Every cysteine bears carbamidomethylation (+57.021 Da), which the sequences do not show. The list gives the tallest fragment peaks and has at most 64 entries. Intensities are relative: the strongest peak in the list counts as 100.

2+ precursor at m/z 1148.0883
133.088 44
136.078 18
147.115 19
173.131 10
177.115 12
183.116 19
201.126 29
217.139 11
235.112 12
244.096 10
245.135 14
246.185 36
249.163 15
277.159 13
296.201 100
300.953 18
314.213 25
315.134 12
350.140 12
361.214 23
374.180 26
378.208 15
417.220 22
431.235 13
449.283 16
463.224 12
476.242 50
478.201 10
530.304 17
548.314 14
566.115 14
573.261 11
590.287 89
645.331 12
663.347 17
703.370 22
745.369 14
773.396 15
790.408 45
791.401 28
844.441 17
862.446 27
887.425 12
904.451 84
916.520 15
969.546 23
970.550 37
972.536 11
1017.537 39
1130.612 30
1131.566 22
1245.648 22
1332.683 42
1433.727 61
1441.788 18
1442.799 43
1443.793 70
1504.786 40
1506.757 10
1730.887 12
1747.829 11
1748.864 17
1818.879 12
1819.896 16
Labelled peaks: 147.115 [y1], 246.185 [y2], 361.214 [y3], 476.242 [y4], 590.287 [y5], 703.370 [y6], 790.408 [y7], 904.451 [y8], 1017.537 [y9], 1130.612 [y10], 1245.648 [y11], 1332.683 [y12], 1433.727 [y13], 1504.786 [y14], 1747.829 [y16], 1818.879 [y17], 201.126 [b2], 314.213 [b3], 548.314 [b5], 663.347 [b6], 791.401 [b7], 862.446 [b8], 573.261 [y5-NH3], 887.425 [y8-NH3], 183.116 [b2-H2O], 296.201 [b3-H2O], 530.304 [b5-H2O], 645.331 [b6-H2O], 773.396 [b7-H2O], 844.441 [b8-H2O], 173.131 [a2], 235.112 [int. YA], 244.096 [int. DQ], 249.163 [int. IY-CO], 277.159 [int. IY], 315.134 [int. ADQ], 350.140 [int. YAD], 378.208 [int. TIY], 463.224 [int. IYAD], 478.201 [int. YADQ], 136.078 [imm Y], 1819.896 [y17 isotope]
Peptide candidates:
- VTIYADQATSDLINSINN[Deamidated]DVK [confident, 98%]
Modified residues: deamidation on N18 | Monoisotopic mass: 2294.1278 Da | Cleavages seen: 19 of 20 | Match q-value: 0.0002 | Protein match: Isoleucine--tRNA ligase (ileS, A0A1D2JR27) | Species: Brochothrix thermosphacta

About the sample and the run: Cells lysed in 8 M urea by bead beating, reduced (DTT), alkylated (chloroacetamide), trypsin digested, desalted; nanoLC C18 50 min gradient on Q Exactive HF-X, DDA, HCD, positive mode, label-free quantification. Proteolysis was carried out with trypsin. Spectra from Q Exactive HF-X, fragmentation method HCD.